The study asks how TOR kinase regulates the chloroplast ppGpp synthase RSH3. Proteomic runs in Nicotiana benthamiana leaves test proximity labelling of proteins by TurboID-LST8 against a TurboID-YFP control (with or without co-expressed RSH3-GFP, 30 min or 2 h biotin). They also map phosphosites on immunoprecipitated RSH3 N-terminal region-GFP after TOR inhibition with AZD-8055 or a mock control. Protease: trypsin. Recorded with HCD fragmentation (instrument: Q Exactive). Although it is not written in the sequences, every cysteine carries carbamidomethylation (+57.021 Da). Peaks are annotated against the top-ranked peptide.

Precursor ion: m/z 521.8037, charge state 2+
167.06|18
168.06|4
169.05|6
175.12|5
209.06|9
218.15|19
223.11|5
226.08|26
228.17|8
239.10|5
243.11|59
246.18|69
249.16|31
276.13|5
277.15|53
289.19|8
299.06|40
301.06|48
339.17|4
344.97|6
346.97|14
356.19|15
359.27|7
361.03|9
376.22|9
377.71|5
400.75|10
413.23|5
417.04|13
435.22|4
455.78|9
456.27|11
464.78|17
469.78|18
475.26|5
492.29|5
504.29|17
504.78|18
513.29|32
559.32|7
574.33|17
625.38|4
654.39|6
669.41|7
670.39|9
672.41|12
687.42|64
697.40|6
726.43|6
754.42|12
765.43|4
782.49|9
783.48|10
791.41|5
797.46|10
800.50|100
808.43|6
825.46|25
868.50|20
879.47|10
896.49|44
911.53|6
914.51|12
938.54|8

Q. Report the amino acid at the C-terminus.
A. Lysine [K].

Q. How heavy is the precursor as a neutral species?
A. Result 1041.593 Da; calc: (m/z − 1.00728) × 2.

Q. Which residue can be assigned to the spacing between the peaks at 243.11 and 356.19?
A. The interval measures 113.08 and matches leucine or isoleucine (L/I), residue mass 113.08.

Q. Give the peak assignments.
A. y7 (800.50), y2 (246.18), y6 (687.42), b3 (243.11), b9 (896.49), parent-NH3++ (513.29), b3-NH3 (226.08), a9 (868.50), y5 (574.33), b4 (356.19), y7++ (400.75), y7-NH3 (783.48), b9-NH3 (879.47), y7-H2O (782.49), y6-NH3 (670.39), y2-H2O (228.17), y6-H2O (669.41), b4-NH3 (339.17), b6 (625.38)

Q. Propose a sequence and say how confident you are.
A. QGGILRGDVK, probability 95%